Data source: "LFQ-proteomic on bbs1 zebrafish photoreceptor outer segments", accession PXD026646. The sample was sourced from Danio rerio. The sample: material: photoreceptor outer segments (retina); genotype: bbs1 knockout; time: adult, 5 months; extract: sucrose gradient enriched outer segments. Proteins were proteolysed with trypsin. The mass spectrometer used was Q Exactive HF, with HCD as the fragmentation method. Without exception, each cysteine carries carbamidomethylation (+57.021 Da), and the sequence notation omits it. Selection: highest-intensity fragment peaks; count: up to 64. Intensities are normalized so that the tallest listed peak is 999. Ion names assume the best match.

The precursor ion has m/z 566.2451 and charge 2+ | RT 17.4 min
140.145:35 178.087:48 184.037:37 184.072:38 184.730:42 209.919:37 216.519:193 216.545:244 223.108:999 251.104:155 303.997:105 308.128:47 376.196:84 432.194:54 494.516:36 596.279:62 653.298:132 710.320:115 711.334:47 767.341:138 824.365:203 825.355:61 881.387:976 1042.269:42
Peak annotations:
y3 376.196
y5 596.279
y6 653.298
y7 710.320
y8 767.341
y9 824.365
y10 881.387
b2 251.104
b3 308.128
y10-H2O++ 432.194
a2 223.108
Plausible peptides:
1) SYGGGGGGYSNR (99%)
Mods: none
Elemental formula: C46H66N16O18
Precursor error: +1.4 ppm
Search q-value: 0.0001
Neutral mass: 1130.476 Da